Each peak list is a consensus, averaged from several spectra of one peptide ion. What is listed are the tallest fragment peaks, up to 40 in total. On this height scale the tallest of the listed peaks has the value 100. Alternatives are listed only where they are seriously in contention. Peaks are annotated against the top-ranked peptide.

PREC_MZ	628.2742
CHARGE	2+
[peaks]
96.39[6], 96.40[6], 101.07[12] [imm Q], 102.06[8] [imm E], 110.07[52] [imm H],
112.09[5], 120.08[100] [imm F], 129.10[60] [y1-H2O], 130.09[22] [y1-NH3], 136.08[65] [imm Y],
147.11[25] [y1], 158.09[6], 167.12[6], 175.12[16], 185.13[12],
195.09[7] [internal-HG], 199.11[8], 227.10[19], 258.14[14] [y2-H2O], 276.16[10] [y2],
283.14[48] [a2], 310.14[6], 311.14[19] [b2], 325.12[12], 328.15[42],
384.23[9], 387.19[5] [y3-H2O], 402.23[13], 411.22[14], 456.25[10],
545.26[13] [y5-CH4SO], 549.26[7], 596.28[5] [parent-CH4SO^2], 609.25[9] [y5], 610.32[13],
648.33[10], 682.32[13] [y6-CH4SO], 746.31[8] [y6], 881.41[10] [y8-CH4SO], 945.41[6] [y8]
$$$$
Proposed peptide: FYAQHGM(+15.99)EEK (99%)
Molecular formula: C55H78N14O18S; Theoretical neutral mass: 1254.5339 Da

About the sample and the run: Species sampled: Escherichia coli. For these spectra the fragmentation method was HCD.